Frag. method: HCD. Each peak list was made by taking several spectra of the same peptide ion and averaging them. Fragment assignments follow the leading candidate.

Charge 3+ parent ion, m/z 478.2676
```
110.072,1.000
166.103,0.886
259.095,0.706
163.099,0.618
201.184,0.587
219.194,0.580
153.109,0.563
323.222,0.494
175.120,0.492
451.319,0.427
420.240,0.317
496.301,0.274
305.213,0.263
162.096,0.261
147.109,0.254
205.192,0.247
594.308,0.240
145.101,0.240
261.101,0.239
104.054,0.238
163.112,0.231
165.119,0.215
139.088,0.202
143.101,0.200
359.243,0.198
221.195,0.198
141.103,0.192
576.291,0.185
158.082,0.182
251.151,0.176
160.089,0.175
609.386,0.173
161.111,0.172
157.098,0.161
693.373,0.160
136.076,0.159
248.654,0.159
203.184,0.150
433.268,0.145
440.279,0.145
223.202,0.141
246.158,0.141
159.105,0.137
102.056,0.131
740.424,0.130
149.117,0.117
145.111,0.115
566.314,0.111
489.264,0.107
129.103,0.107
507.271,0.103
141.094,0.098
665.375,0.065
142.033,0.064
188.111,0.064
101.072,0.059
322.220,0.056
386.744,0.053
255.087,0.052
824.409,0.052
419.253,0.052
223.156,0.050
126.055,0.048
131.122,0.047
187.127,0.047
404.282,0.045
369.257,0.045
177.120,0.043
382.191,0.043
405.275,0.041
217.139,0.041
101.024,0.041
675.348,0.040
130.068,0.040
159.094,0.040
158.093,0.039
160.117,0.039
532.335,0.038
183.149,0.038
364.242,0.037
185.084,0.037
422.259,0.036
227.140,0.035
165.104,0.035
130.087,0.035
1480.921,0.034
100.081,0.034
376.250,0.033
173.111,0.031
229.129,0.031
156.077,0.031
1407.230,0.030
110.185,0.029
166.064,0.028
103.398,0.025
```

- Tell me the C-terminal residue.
  The residue is arginine (R).

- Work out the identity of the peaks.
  {"104.05": "M immonium", "110.07": "H immonium", "158.09": "y1-NH3", "175.12": "y1", "229.13": "y2-NH3", "246.16": "y2", "248.65": "y4^2", "305.21": "whole tag", "359.24": "y3", "382.19": "int MLH", "420.24": "b1", "489.26": "b2-H2O", "496.30": "y4", "507.27": "b2", "566.31": "a3", "576.29": "b3-H2O", "594.31": "b3", "609.39": "y5", "665.38": "a4", "693.37": "b4", "740.42": "y6", "824.41": "b5"}

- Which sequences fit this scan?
  1. [iTRAQ8plex]-DSSVMLHLAR, 0.99

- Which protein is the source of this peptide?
  Sulfate adenylyltransferase subunit 2 (cysD, P21156), residues 39 to 48.

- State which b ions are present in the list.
  b1, b2, b3, b4 and b5.

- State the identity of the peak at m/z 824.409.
  Ion: b5. m/z: 824.409. Corresponds to the first 5 residues (DSSVM), charge 1+.

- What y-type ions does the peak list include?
  y1, y2, y3, y4, y5 and y6.